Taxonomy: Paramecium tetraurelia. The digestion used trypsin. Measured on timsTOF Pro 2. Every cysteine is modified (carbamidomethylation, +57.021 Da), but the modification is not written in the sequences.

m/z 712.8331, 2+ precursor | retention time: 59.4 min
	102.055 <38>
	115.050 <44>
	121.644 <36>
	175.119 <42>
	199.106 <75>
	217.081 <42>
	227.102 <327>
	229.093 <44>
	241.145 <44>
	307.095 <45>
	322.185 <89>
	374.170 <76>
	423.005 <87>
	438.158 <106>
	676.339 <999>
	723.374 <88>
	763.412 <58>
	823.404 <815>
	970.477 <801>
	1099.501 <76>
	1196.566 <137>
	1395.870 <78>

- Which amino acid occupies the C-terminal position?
  The residue is arginine (R).

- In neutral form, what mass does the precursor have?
  1423.652 Da = 2 × (m/z − 1.00728).

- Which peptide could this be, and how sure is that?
  GGNPEFFPQEFR, 99%

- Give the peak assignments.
  E immonium at 102.055, b2+ at 115.050, y1+ at 175.119, internal-PE-CO at 199.106, internal-PE at 227.102, b3+ at 229.093, y2+ at 322.185, internal-PEF at 374.170, b5-NH3+ at 438.158, y5+ at 676.339, y6+ at 823.404, y7+ at 970.477, y8+ at 1099.501, y9+ at 1196.566

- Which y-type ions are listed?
  y1, y2, y5, y6, y7, y8 and y9.